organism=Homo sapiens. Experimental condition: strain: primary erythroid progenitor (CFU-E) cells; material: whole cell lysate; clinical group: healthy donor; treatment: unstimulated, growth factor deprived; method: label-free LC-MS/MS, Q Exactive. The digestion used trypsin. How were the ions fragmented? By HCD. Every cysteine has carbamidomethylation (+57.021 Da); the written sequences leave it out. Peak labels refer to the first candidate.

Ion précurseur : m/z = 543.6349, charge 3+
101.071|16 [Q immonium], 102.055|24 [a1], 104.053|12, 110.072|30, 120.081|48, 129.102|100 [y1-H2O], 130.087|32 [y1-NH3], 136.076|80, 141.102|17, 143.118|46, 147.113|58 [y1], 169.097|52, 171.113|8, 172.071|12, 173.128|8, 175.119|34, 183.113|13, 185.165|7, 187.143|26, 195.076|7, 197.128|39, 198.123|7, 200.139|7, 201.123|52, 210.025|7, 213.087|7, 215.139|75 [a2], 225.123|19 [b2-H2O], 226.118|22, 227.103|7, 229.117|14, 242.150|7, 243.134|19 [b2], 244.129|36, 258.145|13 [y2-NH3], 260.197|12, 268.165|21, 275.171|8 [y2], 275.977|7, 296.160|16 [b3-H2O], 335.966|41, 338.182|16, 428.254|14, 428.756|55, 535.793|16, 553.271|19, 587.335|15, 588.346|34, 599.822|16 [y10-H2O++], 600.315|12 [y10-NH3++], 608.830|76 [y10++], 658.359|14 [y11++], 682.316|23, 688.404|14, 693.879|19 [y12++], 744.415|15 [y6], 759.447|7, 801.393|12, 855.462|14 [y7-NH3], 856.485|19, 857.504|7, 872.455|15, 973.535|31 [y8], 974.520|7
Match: ELAVN(deam)KTQLENIQK, probability 85% or ELAVNKTQ(deam)LENIQK, probability 10%
Formula: C70H121N19O25; Bonds covered: 7 of 13; From protein: Spectrin alpha chain, erythrocytic 1 (SPTA1, P02549); Neutral mass: 1627.883 Da